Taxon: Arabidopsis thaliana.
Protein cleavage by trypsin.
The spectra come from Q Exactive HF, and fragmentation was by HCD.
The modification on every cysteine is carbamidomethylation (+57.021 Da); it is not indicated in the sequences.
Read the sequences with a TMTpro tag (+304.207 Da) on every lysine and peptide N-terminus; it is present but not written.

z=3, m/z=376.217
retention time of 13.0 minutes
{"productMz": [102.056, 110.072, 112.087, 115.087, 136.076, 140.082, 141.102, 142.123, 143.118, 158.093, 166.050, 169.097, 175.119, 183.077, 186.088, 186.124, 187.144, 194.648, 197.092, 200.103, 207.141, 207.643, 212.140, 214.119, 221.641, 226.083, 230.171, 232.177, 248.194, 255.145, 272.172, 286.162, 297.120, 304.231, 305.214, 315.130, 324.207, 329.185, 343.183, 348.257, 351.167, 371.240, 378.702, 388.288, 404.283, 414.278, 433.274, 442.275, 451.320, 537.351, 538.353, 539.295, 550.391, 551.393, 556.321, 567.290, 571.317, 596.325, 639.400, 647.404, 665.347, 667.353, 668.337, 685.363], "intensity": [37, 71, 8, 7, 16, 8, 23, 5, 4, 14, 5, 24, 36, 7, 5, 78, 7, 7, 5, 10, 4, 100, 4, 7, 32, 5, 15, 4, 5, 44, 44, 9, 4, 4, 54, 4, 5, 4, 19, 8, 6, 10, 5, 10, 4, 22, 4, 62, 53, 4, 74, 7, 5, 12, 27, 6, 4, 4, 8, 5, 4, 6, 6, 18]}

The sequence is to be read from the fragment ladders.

A neutral mass of 1125.629 Da follows from the precursor at m/z 376.217 with charge 3+.

With water plus a proton (19.018) as the starting point, the y ladder from the C-terminus reads:
y1 175.119: +156.101 = R
y2 272.172: +97.053 = P
y3 371.240: +99.068 = V
y5 556.321: +185.081 = a gap that could be A + N, or G + Q
From the final y ion to the whole peptide (MH+): 570.32 = a gap that could be E + H, after taking off the terminal +304.21

Beginning at a proton (1.007), read the b ions from the N-terminus:
b1 442.275: +441.268 = H with the terminal +304.21
b2 571.317: +129.042 = E
b3 685.363: +114.046 = N

Given the precursor mass, the b ion at 685.363 and the y ion at 371.240 break bonds that are 71.04 apart: A

Match = HENAVPR, mass (calc.) = 1125.622 Da.

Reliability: fairly high
Marked peaks:
186.124 → y3^2+
110.072 → immonium H
442.275 → b1
305.214 → intact tag
272.172 → y2
255.145 → y2-17
102.056 → immonium E
175.119 → y1
221.641 → b1^2+
556.321 → y5
414.278 → a1
343.183 → b3^2+
685.363 → b3
158.093 → y1-17
371.240 → y3
286.162 → b2^2+
112.087 → immonium R-17
539.295 → y5-17
667.353 → b3-18
668.337 → b3-17
378.702 → b4^2+
186.088 → internal NA
315.130 → internal ENA
571.317 → b2
297.120 → internal ENA-18